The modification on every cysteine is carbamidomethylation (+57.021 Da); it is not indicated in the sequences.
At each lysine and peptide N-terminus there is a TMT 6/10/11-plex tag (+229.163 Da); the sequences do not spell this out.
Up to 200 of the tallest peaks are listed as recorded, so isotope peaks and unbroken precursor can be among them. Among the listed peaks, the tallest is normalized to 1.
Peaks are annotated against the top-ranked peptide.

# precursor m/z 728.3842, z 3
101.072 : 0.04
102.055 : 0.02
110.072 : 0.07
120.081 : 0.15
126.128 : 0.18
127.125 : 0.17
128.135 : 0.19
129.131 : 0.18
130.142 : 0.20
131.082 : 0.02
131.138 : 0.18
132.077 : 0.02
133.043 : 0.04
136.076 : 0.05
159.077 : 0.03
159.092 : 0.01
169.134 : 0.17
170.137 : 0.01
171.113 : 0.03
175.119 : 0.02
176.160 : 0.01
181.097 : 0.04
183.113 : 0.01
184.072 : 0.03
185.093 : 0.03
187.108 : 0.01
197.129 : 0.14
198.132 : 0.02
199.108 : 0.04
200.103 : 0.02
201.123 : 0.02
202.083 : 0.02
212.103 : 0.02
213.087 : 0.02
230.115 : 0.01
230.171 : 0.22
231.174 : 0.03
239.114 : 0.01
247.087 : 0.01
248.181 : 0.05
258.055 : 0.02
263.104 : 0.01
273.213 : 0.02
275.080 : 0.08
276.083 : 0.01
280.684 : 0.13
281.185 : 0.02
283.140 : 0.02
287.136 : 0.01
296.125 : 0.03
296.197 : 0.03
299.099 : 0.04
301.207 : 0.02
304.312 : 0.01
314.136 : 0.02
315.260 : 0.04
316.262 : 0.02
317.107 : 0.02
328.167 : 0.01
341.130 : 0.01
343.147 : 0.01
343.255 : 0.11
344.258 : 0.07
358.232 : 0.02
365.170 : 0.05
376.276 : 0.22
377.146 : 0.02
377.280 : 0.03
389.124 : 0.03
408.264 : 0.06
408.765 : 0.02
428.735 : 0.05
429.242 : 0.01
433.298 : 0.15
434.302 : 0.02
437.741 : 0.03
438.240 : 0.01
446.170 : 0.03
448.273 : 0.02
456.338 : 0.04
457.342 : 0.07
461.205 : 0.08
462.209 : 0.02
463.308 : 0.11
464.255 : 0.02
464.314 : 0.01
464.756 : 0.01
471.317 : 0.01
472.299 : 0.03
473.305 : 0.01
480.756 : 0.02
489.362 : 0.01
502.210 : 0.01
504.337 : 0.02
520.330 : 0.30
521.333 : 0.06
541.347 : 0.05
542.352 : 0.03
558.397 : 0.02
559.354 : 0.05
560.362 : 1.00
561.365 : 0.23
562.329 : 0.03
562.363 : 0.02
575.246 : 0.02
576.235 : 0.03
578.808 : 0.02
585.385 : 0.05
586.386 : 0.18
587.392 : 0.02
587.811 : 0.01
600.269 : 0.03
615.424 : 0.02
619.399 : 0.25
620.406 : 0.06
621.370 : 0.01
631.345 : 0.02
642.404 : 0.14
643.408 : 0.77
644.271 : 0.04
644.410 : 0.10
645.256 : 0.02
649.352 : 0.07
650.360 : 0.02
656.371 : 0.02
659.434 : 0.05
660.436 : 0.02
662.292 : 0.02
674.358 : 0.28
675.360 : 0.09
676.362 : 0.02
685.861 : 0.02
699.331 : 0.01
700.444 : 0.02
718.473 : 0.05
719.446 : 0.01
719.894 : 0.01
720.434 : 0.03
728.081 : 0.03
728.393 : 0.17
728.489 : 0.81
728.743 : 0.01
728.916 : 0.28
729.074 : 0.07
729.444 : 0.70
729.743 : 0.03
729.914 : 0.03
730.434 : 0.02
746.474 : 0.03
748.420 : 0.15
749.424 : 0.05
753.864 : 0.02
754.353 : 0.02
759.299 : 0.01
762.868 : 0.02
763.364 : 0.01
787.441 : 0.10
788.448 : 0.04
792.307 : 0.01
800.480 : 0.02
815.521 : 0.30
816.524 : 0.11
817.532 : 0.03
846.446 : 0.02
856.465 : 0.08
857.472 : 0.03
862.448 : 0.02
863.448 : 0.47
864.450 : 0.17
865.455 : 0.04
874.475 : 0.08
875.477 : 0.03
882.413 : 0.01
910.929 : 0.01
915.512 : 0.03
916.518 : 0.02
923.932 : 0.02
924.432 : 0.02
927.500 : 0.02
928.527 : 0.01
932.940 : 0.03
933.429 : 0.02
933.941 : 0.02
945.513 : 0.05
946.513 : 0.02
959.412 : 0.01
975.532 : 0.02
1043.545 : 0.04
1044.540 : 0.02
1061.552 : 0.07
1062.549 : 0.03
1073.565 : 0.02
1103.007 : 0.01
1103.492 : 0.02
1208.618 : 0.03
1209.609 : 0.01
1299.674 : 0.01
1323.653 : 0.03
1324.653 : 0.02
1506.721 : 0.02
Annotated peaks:
560.36 y3
863.45 b6
561.37 y3 isotope
230.17 whole tag
376.28 y1
130.14 tag reporter
128.14 tag reporter
126.13 tag reporter
131.14 tag reporter
129.13 tag reporter
864.45 b6 isotope
127.13 tag reporter
120.08 F immonium
748.42 b5
642.40 y4-NH3
280.68 y3 2+
463.31 y2
461.21 int(DPTF)
649.35 b4
1061.55 b8
749.42 b5 isotope
659.43 y4
865.46 b6 2nd isotope
299.10 int(DNS-H2O)
1043.55 b8-H2O
296.13 int(DPT-H2O)
377.28 y1 isotope
231.17 whole tag isotope
1323.65 b10
1062.55 b8 isotope
542.35 y3-H2O
1208.62 b9
281.19 y3 2+ isotope
562.36 y3 2nd isotope
273.21 a1
301.21 b1
650.36 b4 isotope
575.25 int(PTFDN)
314.14 int(DPT)
1044.54 b8-H2O isotope
448.27 b2
317.11 int(DNS)
975.53 y7
462.21 int(DPTF) isotope
660.44 y4 isotope
1324.65 b10 isotope
1506.72 b12-H2O
631.35 b4-H2O
377.15 int(FDN)
464.31 y2 isotope
Candidate peptides:
  AFNSVDPTFDNSVPSK (99%)
Elemental formula: C92[13C]8H153N21[15N]2O31
Monoisotopic mass: 2182.1312 Da
Precursor mass error: -0.2 ppm
Matched intensity: 38%
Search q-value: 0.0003
Residues whose order the peaks leave open: N3-S4, P7-T8, N11-S12
Likely interfering peptide: LESDISAQTEYCHTPCTVNCNIPVVSGK, 5+, precursor 728.36. Ions: y2 433.30, b2 472.30, y3 520.33, y4 619.40, b4 674.36, b5 787.44, y6 815.52, b6 874.48, b7 945.51, b8 1073.57

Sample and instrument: Organism: Rattus norvegicus. The study asks how gonadotropin-releasing hormone (GnRH) stimulation changes protein abundance and protein phosphorylation in the rat adenohypophysis, in relation to FSH synthesis and secretion. Male rats received a GnRH analog (gonadorelin) or served as negative controls, three pooled replicates per group. Samples were TMT-labelled, combined, fractionated by high-pH HPLC and analysed for the proteome and an IMAC-enriched phosphoproteome. Sample details: material: adenohypophysis; multiplexed conditions: negative control and GnRH (gonadorelin) treated. The protease used was trypsin. Instrument: Q Exactive HF; fragmentation: HCD.